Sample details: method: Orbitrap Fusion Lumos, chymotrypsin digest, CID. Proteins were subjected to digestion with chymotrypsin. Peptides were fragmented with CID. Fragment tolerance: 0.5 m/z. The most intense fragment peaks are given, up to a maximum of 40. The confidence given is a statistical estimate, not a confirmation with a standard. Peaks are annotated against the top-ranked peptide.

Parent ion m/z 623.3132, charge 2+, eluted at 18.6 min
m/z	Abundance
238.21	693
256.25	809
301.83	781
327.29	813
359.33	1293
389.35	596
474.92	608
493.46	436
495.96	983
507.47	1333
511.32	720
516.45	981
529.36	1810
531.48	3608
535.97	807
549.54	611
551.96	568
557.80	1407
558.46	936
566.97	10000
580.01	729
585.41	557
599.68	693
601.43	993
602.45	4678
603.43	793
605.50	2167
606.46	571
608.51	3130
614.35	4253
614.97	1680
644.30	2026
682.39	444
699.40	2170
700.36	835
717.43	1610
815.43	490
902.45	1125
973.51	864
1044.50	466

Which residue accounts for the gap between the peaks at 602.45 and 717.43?
The gap comes to 114.98. The residue that fits is aspartate (D), residue mass 115.03.

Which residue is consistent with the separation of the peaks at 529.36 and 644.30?
The gap is 114.94, which matches aspartate (D), residue mass 115.03.

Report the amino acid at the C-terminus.
Leucine or isoleucine, written L/I.

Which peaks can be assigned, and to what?
b3-H2O = 238.21; b3 = 256.25; b4 = 327.29; y6++ = 359.33; y3 = 389.35; y9++ = 495.96; b10++ = 507.47; b6-H2O = 511.32; b6 = 529.36; y10++ = 531.48; y11++ = 580.01; y5-NH3 = 585.41; y5 = 602.45; y5 M+1 = 603.43; precursor-H2O++ = 614.35; b7 = 644.30; y6-H2O = 699.40; y6-H2O M+1 = 700.36; y6 = 717.43; y7-NH3 = 815.43; y8-NH3 = 902.45; y9-NH3 = 973.51; y10-NH3 = 1044.50

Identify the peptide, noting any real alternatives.
1. SPAASDDGRRTL (very high, 99%)